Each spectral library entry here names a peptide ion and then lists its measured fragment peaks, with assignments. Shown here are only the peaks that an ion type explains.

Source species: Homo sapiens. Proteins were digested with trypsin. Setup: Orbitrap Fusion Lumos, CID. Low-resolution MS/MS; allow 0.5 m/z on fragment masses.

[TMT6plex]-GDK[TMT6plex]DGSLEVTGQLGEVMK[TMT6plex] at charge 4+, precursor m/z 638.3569
- 376.2 / 71% (y1)
- 377.2 / 13% (y1 iso1)
- 507.3 / 100% (y2)
- 508.3 / 26% (y2 iso1)
- 587.4 / 54% (y9-18^2+)
- 606.3 / 49% (y3)
- 607.5 / 18% (y3 iso1)
- 680.5 / 31% (b9^2+)
- 731.1 / 15% (b10^2+)
- 792.4 / 11% (y5)
- 823.7 / 50% (b12^2+)
- 880.2 / 24% (b13^2+)
- 973.3 / 66% (b15^2+)
- 1022.8 / 14% (b16^2+)
Probability correct: 99%

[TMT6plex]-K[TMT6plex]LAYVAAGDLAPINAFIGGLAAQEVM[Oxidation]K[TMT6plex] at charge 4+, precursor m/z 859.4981
- 376.2 / 17% (y1)
- 523.3 / 20% (y2)
- 588.3 / 9% (b7^2+)
- 622.4 / 24% (y3)
- 674.6 / 13% (b9^2+)
- 751.4 / 21% (y4)
- 752.4 / 8% (y4 iso1)
- 766.6 / 100% (b11^2+)
- 879.5 / 20% (y5)
- 950.6 / 31% (y6)
- 964.2 / 32% (b15^2+)
- 1021.6 / 26% (y7)
- 1037.7 / 20% (b16^2+)
- 1094.4 / 43% (b17^2+)
- 1207.9 / 18% (b20^2+)
- 1243.5 / 11% (b21^2+)
- 1279.1 / 19% (b22^2+)
- 1342.6 / 12% (b23^2+)
Probability correct: 99%

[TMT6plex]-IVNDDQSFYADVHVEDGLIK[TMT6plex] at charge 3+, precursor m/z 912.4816
- 376.2 / 35% (y1)
- 489.4 / 27% (y2)
- 570.5 / 43% (y8^2+)
- 620.1 / 27% (y9^2+)
- 659.5 / 91% (y4)
- 660.5 / 24% (y4 iso1)
- 671.4 / 20% (b4)
- 774.5 / 35% (y5)
- 775.5 / 13% (y5 iso1)
- 786.4 / 27% (b5)
- 859.1 / 13% (y13-18^2+ or b13-17^2+)
- 867.7 / 91% (b13^2+)
- 885.5 / 22% (y6-18)
- 903.6 / 34% (y6)
- 904.5 / 13% (y6 iso1)
- 981.7 / 48% (b15^2+)
- 983.5 / 16% (b7-18)
- 1001.6 / 17% (b7)
- 1002.6 / 65% (y7)
- 1003.6 / 33% (y7 iso1)
- 1039.3 / 100% (b16^2+)
- 1067.7 / 20% (b17^2+)
- 1124.4 / 43% (b18^2+)
- 1139.7 / 39% (y8)
- 1140.6 / 25% (y8 iso1)
- 1148.6 / 27% (b8)
- 1149.6 / 20% (b8 iso1)
- 1180.9 / 39% (b19^2+)
- 1497.7 / 31% (b11)
- 1596.8 / 28% (b12)
Probability correct: 99%